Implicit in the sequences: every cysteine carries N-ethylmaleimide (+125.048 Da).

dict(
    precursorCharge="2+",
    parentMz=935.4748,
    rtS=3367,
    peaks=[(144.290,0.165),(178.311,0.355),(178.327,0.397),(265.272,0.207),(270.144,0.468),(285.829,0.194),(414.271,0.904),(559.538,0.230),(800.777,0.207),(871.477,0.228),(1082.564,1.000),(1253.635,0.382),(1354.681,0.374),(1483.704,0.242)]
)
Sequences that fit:
#1 STVVETGNPEAELEPGLK, 90%
Modifications: none | Chemical formula: C80H132N20O31 | Monoisotopic mass: 1868.9367 Da | Precursor error: -0.9 ppm | Share of listed intensity explained: 63% | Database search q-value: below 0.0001 | Cleavage: one end was not made by the enzyme | Residues the ladder does not order: S1-V4, G7-N8, P9-E14, P15-K18
Peak identities:
m/z 270.144: b3-H2O
m/z 414.271: y4
m/z 1082.564: y10
m/z 1253.635: y12
m/z 1354.681: y13
m/z 1483.704: y14

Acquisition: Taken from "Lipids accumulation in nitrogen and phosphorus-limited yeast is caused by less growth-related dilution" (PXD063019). The study covers Yarrowia lipolytica and Rhodotorula toruloides. Experimental condition: strain: IFO0880; material: cells; method: label-free data-dependent acquisition, Orbitrap Fusion Lumos. The protein sample was treated with trypsin for digestion. The experiment used HCD for fragmentation.